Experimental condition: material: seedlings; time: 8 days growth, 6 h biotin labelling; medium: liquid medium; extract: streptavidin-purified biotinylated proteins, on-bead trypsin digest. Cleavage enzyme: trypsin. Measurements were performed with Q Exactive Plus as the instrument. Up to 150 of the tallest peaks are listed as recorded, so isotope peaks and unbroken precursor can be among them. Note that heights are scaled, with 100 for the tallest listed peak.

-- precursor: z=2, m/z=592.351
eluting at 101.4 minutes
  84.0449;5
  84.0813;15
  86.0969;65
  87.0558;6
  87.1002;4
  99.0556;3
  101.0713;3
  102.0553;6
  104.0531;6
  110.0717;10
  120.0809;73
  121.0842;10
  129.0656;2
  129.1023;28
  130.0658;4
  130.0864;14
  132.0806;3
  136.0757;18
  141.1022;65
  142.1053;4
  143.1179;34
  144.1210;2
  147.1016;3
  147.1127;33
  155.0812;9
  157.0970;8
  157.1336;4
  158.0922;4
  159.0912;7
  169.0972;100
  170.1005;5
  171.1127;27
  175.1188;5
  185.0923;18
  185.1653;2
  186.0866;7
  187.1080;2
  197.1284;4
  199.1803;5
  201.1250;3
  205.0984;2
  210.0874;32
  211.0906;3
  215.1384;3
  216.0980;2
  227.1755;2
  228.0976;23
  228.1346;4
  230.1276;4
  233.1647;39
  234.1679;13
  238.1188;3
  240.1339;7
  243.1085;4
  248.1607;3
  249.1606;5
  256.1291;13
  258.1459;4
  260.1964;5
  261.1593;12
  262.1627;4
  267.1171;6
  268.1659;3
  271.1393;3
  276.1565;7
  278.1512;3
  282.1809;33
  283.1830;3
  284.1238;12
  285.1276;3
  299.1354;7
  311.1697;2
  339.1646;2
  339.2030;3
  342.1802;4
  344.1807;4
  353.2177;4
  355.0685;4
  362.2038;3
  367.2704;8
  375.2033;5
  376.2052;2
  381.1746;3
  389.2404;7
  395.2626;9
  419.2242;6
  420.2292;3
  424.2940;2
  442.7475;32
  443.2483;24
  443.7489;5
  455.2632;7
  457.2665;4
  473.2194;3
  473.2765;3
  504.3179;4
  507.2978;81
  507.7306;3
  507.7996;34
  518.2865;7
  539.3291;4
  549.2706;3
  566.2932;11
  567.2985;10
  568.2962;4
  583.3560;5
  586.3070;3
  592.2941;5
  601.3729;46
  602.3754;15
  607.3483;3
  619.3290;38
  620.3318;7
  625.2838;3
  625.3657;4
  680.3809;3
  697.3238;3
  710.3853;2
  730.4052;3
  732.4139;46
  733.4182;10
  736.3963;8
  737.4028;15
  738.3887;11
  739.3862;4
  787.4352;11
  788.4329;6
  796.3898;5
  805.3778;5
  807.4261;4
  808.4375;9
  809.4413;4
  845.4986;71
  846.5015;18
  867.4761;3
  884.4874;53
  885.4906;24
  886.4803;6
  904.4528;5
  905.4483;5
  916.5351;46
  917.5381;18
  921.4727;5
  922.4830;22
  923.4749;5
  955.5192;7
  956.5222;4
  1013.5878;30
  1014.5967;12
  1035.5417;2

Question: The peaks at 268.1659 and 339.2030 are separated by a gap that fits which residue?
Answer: A residue mass of 71.0371, that of alanine (A), matches the observed gap of 71.0371.

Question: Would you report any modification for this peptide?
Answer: No, none.

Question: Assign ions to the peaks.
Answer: y9++ at 507.2978, y7 at 845.4986, immonium L/I at 86.0969, y6 at 732.4139, y8 at 916.5351, y5 at 619.3290, y9++ iso1 at 507.7996, a2 at 143.1179, internal PAL at 282.1809, y1 at 147.1127, y9 at 1013.5878, y1-H2O at 129.1023, b2 at 171.1127, y7 iso1 at 846.5015, y8 iso1 at 917.5381, immonium K-NH3 at 84.0813, y1-NH3 at 130.0864, y9 iso1 at 1014.5967, y6 iso1 at 733.4182, internal PALI at 395.2626, internal APA at 240.1339, y2 at 276.1565, y3 at 389.2404, y4 at 518.2865, y5 iso1 at 620.3318, immonium E at 102.0553, immonium E-H2O at 84.0449, internal LITE at 457.2665, immonium L/I iso1 at 87.1002, internal APAL at 353.2177, y2-H2O at 258.1459, internal ITE at 344.1807, internal PAL iso1 at 283.1830, b4 at 339.2030, b3 at 268.1659, a2 iso1 at 144.1210

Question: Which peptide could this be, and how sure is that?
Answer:
- VAPALITELEK	0.99
Apparently also in the isolation window: FLNAGIFGNTK, charge 2, m/z 591.32; its peaks: y2 at 248.1607, b2 at 261.1593, y3 at 362.2038, b3 at 375.2033, y4 at 419.2242, y5 at 566.2932, y7 at 736.3963, y9 at 921.4727